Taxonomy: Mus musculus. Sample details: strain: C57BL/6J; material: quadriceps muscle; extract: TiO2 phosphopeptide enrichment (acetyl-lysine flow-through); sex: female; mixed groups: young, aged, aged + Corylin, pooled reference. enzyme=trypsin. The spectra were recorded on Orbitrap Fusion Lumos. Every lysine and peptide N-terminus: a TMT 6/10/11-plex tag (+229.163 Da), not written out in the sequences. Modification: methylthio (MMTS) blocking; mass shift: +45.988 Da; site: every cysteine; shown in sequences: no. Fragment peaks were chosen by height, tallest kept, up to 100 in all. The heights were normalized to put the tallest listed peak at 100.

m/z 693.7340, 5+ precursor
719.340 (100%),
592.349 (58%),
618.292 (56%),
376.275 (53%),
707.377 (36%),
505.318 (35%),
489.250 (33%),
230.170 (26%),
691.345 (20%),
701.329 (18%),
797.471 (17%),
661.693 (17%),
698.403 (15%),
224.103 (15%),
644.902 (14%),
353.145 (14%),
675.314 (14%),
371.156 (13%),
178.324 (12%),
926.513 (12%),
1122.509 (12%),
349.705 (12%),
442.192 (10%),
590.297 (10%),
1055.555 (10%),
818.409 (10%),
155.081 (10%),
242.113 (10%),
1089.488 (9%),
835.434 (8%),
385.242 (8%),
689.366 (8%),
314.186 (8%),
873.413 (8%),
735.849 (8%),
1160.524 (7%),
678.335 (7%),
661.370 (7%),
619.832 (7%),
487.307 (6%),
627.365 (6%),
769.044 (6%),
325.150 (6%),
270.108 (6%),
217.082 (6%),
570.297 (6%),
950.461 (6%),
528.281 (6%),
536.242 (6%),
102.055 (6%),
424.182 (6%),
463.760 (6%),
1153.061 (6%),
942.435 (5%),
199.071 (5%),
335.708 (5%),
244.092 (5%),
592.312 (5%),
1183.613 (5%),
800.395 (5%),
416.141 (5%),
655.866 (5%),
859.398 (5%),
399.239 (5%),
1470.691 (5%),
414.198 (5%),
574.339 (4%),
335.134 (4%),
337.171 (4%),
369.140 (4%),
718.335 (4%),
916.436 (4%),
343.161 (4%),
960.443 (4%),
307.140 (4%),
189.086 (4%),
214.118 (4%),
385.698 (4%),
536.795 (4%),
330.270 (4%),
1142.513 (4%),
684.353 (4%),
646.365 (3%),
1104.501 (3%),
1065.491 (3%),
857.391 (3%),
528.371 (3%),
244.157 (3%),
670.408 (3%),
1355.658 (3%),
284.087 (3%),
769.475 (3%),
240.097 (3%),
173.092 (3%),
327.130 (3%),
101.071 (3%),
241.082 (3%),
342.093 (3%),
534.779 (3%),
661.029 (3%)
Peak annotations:
101.07 → immonium Q
102.06 → immonium E
155.08 → int. PG
189.09 → int. SE-CO
199.07 → int. SE-H2O
217.08 → int. SE
224.10 → int. PGS-H2O
230.17 → cleaved tag
242.11 → int. PGS
244.09 → int. DQ
244.16 → y2-H2O(2+)
270.11 → int. PGD
343.16 → int. TPGS
371.16 → int. PGSE
376.28 → y1
416.14 → int. QGDD
442.19 → int. PGSEA
487.31 → y2-H2O
489.25 → b3
505.32 → y2
528.37 → int. KAV
574.34 → y3-H2O
590.30 → a4
592.35 → y3
618.29 → b4
627.37 → int. PGDK
689.37 → y4-H2O
691.35 → a5
698.40 → int. PGDKA
701.33 → b5-H2O
707.38 → y4
719.34 → b5
769.04 → y17(3+)
797.47 → int. PGDKAV
818.41 → y5-NH3
835.43 → y5
873.41 → b7
942.44 → b8-H2O
950.46 → y6
960.44 → b8
1065.49 → y7
1089.49 → b9
1104.50 → y8-H2O
1122.51 → y8
1142.51 → b10-H2O
1153.06 → y17(2+)
1160.52 → b10
Leading candidate: SGDETPGSEAPGDKAVEEQGDDQDSEK
Conf.: 0.99
Formula: C133[13C]12H229N34[15N]3O60
Monoisotopic mass: 3463.6319 Da
Matched intensity: 69%
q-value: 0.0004
Organism: Mus musculus
Neutral mass: 3463.634 Da